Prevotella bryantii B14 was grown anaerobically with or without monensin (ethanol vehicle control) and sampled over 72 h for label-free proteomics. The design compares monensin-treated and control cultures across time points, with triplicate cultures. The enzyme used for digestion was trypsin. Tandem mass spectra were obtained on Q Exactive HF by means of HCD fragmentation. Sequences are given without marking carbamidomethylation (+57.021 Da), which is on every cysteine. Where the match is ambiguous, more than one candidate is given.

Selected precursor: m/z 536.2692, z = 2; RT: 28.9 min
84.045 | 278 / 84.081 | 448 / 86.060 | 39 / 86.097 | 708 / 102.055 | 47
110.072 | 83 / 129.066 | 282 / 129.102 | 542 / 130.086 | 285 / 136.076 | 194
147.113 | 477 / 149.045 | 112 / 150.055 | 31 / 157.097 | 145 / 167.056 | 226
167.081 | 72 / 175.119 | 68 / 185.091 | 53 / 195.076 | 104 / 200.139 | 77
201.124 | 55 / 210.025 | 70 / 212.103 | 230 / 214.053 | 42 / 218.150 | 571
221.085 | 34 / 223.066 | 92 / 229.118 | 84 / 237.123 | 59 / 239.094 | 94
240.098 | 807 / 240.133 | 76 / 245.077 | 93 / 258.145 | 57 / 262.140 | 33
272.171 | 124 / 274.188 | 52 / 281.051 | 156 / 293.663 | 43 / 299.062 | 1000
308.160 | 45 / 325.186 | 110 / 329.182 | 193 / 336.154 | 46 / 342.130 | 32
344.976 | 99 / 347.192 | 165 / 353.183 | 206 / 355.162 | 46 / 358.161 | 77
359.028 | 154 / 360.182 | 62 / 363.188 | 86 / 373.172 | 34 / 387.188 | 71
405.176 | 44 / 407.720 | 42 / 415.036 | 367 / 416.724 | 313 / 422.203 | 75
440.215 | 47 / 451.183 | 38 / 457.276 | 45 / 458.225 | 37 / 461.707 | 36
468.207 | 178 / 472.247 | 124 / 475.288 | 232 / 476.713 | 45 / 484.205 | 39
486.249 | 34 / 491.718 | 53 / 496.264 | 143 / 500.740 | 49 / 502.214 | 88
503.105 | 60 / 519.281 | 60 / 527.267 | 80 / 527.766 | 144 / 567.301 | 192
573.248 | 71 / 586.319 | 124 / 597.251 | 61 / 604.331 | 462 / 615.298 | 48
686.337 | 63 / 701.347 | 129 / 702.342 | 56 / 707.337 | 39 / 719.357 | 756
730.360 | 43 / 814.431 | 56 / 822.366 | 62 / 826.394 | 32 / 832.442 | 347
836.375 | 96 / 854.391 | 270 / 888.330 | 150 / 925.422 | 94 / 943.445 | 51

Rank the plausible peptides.
(pyro)-QQLDEKEAK
Estimated probability: 99%

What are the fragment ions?
84.045 a1 | 84.081 immonium K-NH3 | 86.097 immonium L/I | 102.055 immonium E | 129.102 y1-H2O | 130.086 y1-NH3 | 147.113 y1 | 200.139 y2-H2O | 201.124 y2-NH3 | 212.103 a2 | 218.150 y2 | 229.118 int(LD) | 240.098 b2 | 240.133 int(EK-H2O) | 245.077 int(DE) | 258.145 int(EK) | 293.663 y5-H2O^2+ | 325.186 a3 | 329.182 y3-H2O | 336.154 b3-NH3 | 347.192 y3 | 353.183 b3 | 355.162 int(DEK-H2O) | 358.161 int(LDE) | 360.182 y6^2+ | 373.172 int(DEK) | 387.188 int(EKE) | 407.720 y7-H2O^2+ | 416.724 y7^2+ | 440.215 a4 | 451.183 b4-NH3 | 457.276 y4-H2O | 458.225 int(EKEA) | 468.207 b4 | 475.288 y4 | 502.214 int(DEKE) | 527.267 p-H2O^2+ | 586.319 y5-H2O | 597.251 b5 | 604.331 y5 | 701.347 y6-H2O | 707.337 b6-H2O | 719.357 y6 | 814.431 y7-H2O | 826.394 a7 | 832.442 y7 | 836.375 b7-H2O | 854.391 b7 | 925.422 b8

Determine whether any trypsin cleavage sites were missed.
The sequence shows 1: after K6.

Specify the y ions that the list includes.
y1, y2, y3, y4, y5, y6 and y7.